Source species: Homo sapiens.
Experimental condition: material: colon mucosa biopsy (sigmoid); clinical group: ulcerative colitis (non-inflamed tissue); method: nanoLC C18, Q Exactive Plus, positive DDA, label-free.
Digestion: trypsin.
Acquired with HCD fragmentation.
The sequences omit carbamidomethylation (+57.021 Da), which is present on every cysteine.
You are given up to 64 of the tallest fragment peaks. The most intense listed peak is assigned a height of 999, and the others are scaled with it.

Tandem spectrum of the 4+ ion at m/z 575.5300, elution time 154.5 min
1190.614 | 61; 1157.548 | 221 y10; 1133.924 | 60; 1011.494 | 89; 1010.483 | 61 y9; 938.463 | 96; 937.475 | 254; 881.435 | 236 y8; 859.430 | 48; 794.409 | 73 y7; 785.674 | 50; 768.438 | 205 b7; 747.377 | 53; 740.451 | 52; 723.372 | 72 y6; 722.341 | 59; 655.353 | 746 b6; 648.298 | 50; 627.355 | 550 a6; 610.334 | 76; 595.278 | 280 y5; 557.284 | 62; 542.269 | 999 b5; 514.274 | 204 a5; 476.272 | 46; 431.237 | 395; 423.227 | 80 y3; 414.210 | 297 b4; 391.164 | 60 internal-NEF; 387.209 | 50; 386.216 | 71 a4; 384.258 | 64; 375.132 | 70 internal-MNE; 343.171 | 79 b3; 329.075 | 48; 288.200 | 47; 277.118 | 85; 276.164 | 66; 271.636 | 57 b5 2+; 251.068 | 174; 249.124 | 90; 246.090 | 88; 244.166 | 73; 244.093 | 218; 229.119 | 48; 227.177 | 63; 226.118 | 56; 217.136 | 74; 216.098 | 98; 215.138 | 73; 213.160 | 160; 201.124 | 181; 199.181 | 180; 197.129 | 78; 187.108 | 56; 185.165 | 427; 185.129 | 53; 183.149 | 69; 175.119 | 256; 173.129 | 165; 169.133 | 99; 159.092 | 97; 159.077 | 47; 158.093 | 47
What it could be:
- RGEAQLLMNEFESAKGDFEK | 0.99
Chemical formula: C99H155N27O34S
Precursor mass error: -1.8 ppm
From protein: Peptidyl-prolyl cis-trans isomerase FKBP5 (FKBP5, Q13451)
Measured neutral mass: 2298.091 Da
Residues the ladder does not order: R1-E3, M8-E10, G16-D17, F18-K20